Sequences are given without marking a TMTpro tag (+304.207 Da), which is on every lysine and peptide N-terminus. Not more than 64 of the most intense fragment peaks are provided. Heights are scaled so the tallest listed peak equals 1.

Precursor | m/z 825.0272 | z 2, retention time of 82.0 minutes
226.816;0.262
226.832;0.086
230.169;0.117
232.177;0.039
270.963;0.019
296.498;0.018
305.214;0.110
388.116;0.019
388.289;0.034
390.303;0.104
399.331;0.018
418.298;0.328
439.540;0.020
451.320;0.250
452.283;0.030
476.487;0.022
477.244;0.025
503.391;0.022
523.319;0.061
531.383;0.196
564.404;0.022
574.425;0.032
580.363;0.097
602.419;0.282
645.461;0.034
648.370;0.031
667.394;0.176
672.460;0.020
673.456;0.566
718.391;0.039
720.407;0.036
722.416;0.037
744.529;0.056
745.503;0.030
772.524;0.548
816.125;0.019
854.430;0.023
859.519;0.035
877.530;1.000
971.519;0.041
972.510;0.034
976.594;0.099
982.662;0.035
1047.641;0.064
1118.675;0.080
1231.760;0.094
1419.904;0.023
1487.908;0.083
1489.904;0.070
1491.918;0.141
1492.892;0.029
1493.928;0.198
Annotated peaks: [(877.53, "y5"), (673.46, "b4"), (772.52, "b5"), (418.30, "b1"), (602.42, "b3"), (451.32, "y1"), (531.38, "b2"), (667.39, "y3"), (305.21, "whole tag"), (390.30, "a1"), (976.59, "y6"), (580.36, "y2"), (1231.76, "y9"), (1118.68, "y8"), (1047.64, "y7"), (744.53, "a5"), (982.66, "b7"), (859.52, "y5-18"), (645.46, "a4"), (574.43, "a3"), (503.39, "a2")]
Leading candidate: LLAAVPLSEK, almost certain, 99%
Mods: only the fixed ones | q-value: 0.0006

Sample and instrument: The proteins had been digested by trypsin. Acquisition instrument: Orbitrap Fusion Lumos.